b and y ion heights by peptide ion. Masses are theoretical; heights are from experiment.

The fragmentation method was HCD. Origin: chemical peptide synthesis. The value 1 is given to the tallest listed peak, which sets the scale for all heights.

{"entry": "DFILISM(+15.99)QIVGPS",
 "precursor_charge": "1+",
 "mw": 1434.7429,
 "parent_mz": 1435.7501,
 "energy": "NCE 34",
 "peaks": {"1077.5649": [0.10, "b9+"], "964.4808": [0.23, "b8+"], "836.4222": [0.06, "b7+"], "689.3868": [0.13, "b6+"], "602.3548": [0.39, "b5+"], "600.3351": [0.02, "y6+"], "489.2708": [1.00, "b4+"], "472.2766": [0.01, "y5+"], "376.1867": [0.92, "b3+"], "359.1925": [0.04, "y4+"], "263.1026": [0.20, "b2+"], "260.1241": [0.03, "y3+"], "203.1026": [0.05, "y2+"]}}

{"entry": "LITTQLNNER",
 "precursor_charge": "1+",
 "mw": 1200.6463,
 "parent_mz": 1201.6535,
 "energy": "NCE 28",
 "peaks": {"1027.5419": [0.43, "b9+"], "975.4854": [0.10, "y8+"], "898.4993": [0.09, "b8+"], "874.4377": [0.14, "y7+"], "773.3900": [0.17, "y6+"], "670.4134": [0.31, "b6+"], "645.3315": [0.13, "y5+"], "557.3293": [0.40, "b5+"], "532.2474": [0.17, "y4+"], "418.2045": [0.15, "y3+"], "304.1616": [0.13, "y2+"], "227.1754": [0.06, "b2+"], "175.1190": [1.00, "y1+"]}}

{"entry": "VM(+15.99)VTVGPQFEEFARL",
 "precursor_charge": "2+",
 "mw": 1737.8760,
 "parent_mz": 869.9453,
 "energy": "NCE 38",
 "peaks": {"1492.7794": [0.21, "y13+"], "1393.7111": [0.26, "y12+"], "1292.6633": [0.25, "y11+"], "1193.5950": [0.87, "y10+"], "1136.5735": [0.32, "y9+"], "1039.5208": [0.04, "y8+"], "911.4622": [0.13, "y7+"], "764.3937": [0.09, "y6+"], "635.3511": [0.14, "y5+"], "568.7904": [0.04, "y9++"], "506.3085": [0.17, "y4+"], "447.2272": [0.11, "b4+"], "359.2401": [0.06, "y3+"], "346.1795": [0.19, "b3+"], "288.2030": [0.06, "y2+"], "247.1111": [1.00, "b2+"], "132.1019": [0.03, "y1+"]}}